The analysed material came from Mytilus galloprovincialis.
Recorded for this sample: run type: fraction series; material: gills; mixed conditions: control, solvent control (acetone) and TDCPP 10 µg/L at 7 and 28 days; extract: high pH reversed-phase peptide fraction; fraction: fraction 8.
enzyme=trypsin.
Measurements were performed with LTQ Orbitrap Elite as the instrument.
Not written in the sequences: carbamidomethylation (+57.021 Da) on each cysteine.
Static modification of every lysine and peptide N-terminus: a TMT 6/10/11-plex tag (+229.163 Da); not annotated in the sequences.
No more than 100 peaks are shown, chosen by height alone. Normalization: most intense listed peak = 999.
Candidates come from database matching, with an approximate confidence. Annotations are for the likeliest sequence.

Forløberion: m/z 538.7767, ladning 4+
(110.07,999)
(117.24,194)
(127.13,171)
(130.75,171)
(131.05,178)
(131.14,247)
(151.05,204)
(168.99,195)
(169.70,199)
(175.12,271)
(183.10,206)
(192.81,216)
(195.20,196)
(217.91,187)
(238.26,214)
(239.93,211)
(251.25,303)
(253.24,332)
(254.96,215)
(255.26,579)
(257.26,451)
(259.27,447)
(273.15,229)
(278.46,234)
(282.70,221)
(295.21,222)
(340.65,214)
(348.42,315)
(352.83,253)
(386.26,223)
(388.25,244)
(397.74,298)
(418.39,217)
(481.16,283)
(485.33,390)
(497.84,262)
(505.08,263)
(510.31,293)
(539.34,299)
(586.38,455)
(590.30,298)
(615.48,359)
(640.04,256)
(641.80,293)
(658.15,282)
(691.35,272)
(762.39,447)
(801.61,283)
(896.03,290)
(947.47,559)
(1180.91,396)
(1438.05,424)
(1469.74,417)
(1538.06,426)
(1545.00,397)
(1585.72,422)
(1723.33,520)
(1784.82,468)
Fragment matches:
- 175.12: y1 +R
- 590.30: y5
- 691.35: y6 +T
- 762.39: y7 +A
- 947.47: y9 +GQ
- 386.26: b2 +GV
- 485.33: b3 +V
- 586.38: b4 +T
- 110.07: imm(H)
- 127.13: reporter ion
- 131.14: reporter ion
Candidate peptides: {"GVVTHSSGNHGQATAWASR": "high"}
Modified residues: only the fixed ones
Calculated mass: 2151.0773 Da
Explained intensity: 24%
Precursor neutral mass: 2151.078 Da
Residues whose order the peaks leave open: G1-V2, H5-H10, G11-Q12, A15-S18